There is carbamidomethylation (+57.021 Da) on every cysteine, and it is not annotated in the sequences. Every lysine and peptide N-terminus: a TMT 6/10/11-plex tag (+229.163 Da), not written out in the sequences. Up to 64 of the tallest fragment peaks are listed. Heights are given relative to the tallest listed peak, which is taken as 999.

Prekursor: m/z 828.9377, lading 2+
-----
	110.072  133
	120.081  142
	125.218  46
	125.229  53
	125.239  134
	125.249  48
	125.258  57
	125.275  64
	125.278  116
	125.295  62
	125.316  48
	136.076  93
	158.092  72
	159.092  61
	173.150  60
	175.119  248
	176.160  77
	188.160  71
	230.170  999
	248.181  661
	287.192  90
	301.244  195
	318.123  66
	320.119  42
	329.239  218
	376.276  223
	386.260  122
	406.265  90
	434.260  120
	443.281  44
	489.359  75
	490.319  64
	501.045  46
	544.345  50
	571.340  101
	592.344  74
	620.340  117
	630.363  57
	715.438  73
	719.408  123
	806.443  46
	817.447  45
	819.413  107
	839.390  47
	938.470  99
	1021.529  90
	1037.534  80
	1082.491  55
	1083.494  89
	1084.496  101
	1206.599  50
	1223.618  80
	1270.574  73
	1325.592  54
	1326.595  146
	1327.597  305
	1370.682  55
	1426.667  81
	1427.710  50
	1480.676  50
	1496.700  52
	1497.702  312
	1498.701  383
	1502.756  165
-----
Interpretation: GFWVSSQYGQLR (confidence 99%)
Modified residues: only the fixed ones
Elemental formula: C74[13C]4H114N19[15N]O20
Mass error: -0.9 ppm
Intensity explained: 35%
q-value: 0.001
Species: Gadus morhua
Order taken from the database: S6-Q7, Y8-L11
Peak annotations: Imm-F (120.081) | Imm-Y (136.076) | y1-NH3 (158.092) | Imm-W (159.092) | y1 (175.119) | intact tag (230.170) | b1 (287.192) | a2 (406.265) | b2 (434.260) | a3 (592.344) | b3 (620.340) | b4 (719.408) | b5 (806.443) | y8 (938.470) | b7 (1021.529) | y9 (1037.534) | y10-NH3 (1206.599) | y10 (1223.618) | y11 (1370.682)

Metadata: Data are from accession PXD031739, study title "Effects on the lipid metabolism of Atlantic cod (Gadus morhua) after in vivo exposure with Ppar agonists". Sample origin: Gadus morhua. The sample: material: liver. Cleaved with trypsin. Instrument and fragmentation method: Q Exactive, HCD.